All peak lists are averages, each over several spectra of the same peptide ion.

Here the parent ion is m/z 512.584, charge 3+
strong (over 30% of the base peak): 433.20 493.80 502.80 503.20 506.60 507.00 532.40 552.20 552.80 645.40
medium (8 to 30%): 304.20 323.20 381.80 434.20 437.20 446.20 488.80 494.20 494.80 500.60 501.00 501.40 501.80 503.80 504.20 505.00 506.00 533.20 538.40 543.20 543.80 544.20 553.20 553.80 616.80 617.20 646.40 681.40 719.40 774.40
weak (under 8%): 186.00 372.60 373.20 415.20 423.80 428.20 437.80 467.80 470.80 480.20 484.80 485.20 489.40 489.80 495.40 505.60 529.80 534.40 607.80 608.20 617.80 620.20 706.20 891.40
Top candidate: GKM[+15.9949]DATAAELVEER (prob. 0.99)
Modified residues: oxidation on M3 | Elemental formula: C62H106N18O25S | Calculated mass: 1534.7297 Da | Order not fixed by the main ion series: G1-K2, M3-T6
Annotated peaks: b10++ at 502.80, y4 at 532.40, y3 at 433.20, b11++ at 552.20, prec-H2O+++ at 506.60, y13+++ or b10-H2O++ at 493.80, y5 at 645.40, b12++ at 616.80, y2 at 304.20, b9++ at 446.20, b9-H2O++ at 437.20, y3 isotope at 434.20, y5 isotope at 646.40, y6 at 774.40, y5++ at 323.20, b8++ at 381.80, b13++ at 681.40, y3-H2O at 415.20, b9 at 891.40, b2 at 186.00, b6 at 620.20

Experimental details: organism=Danio rerio. The data were collected using CID fragmentation. Low-resolution MS/MS; allow 0.5 m/z on fragment masses.